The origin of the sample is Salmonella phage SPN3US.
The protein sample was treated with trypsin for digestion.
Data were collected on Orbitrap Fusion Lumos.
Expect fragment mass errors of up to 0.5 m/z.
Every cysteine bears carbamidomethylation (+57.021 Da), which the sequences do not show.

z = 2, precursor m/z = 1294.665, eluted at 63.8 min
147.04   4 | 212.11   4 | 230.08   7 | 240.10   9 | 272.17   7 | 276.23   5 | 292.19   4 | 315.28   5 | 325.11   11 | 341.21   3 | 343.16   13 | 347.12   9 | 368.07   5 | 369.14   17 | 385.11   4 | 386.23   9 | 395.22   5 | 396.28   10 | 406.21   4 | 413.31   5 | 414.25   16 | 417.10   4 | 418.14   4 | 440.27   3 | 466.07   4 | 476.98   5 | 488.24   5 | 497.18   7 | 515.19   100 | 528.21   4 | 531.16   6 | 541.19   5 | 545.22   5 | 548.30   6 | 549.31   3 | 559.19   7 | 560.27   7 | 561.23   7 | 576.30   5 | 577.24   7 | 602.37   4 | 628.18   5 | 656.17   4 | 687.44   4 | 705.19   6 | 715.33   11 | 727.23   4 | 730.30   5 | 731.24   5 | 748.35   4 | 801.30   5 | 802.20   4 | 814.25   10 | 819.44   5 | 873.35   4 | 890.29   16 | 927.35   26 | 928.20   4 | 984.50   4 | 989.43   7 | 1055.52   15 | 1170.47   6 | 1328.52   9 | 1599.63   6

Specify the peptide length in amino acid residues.
26 residues.

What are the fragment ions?
147.04 is y1; 212.11 is b3-H2O; 230.08 is b3; 276.23 is y2; 315.28 is a4; 325.11 is b4-H2O; 343.16 is b4; 347.12 is y3; 386.23 is a5; 396.28 is b5-H2O; 414.25 is b5; 418.14 is y4; 497.18 is y5-H2O; 515.19 is y5; 559.19 is b6-H2O; 577.24 is b6; 628.18 is y6; 715.33 is y7; 801.30 is b8-H2O; 819.44 is b8; 873.35 is b9-NH3; 890.29 is b9; 927.35 is y9; 928.20 is y9 isotope; 989.43 is b10; 1055.52 is y10; 1170.47 is y11; 1328.52 is y13

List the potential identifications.
AASLAYQNAVTAVSADKPDSIPAAEK (near certain)

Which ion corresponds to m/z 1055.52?
The signal at m/z 1055.52 corresponds to y10, namely the last 10 residues (KPDSIPAAEK), charge 1+.